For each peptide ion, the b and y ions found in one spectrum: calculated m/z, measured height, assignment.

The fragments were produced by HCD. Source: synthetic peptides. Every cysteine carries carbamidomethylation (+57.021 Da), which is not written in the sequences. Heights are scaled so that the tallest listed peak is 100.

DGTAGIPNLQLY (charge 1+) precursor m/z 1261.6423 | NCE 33
182.081[10] y1
274.103[3] b3
295.165[7] y2
345.140[4] b4
402.162[36] b5
423.224[9] y3
515.246[22] b6
536.308[6] y4
612.299[4] b7
726.342[6] b8
747.404[100] y6
839.426[8] b9
860.488[4] y7
967.484[5] b10
1080.568[2] b11

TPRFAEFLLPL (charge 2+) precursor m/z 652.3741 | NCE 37
132.102[1] y1
199.108[1] b2
229.155[100] y2
287.161[1] b5++
342.239[2] y3
351.682[1] b6++
355.209[1] b3
425.216[1] b7++
481.758[1] b8++
502.277[1] b4
573.314[1] b5
702.357[11] b6
849.425[18] b7
962.509[27] b8
1075.594[15] b9

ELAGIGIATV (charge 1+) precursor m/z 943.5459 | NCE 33
118.086[1] y1
219.134[29] y2
243.134[33] b2
290.171[11] y3
314.171[24] b3
371.193[100] b4
403.255[1] y4
460.277[3] y5
484.277[25] b5
541.298[76] b6
573.361[3] y6
630.382[2] y7
654.382[12] b7
701.419[1] y8
725.419[3] b8
826.467[1] b9

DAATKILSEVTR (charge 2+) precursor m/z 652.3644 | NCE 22
175.119[8] y1
187.071[14] b2
258.108[22] b3
276.167[8] y2
359.156[45] b4
375.235[10] y3
473.290[24] y8++
487.251[17] b5
504.278[12] y4
523.814[42] y9++
559.332[45] y10++
591.310[53] y5
594.851[74] y11++
600.335[51] b6
704.394[94] y6
713.419[29] b7
800.451[3] b8
817.478[100] y7
929.494[4] b9
945.573[30] y8
1046.620[15] y9

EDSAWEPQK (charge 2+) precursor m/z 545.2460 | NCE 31
147.113[9] y1
245.077[9] b2
275.171[5] y2
332.109[3] b3
344.177[3] y5++
372.224[100] y3
403.146[1] b4
501.267[21] y4
589.225[1] b5
687.346[42] y5
718.268[1] b6
758.383[15] y6
845.415[20] y7
960.442[4] y8

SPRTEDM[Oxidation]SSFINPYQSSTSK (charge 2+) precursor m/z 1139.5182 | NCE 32
147.113[5] y1
234.145[19] y2
335.193[12] y3
422.225[29] y4
509.257[55] y5
571.283[12] b5
637.315[23] y6
686.310[58] b6
800.378[7] y7
897.431[100] y8
1007.410[7] b9
1011.474[39] y9
1154.478[13] b10
1267.562[37] b11
1271.627[7] y11
1381.605[79] b12
1592.726[12] y14
1641.721[14] b14
1769.780[12] b15

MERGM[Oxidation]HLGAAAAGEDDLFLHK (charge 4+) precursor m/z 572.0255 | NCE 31
147.113[26] y1
284.172[42] y2
329.208[10] y5++
379.657[41] b6++
386.721[13] y6++
397.256[27] y3
436.199[14] b7++
444.235[19] y7++
464.710[25] b8++
500.229[61] b9++
508.756[6] y8++
535.747[100] b10++
537.267[15] y9++
544.324[54] y4
571.266[97] b11++
572.785[38] y10++
606.784[48] b12++
608.304[12] y11++
635.295[69] b13++
643.822[6] y12++
657.408[21] y5
699.816[22] b14++
707.852[17] y14++
757.330[13] b15++
758.307[26] b6
764.394[8] y15++
772.435[19] y6
814.843[41] b16++
871.385[12] b17++
871.391[12] b7
887.462[34] y7
1016.505[5] y8
1073.526[14] y9
1144.563[7] y10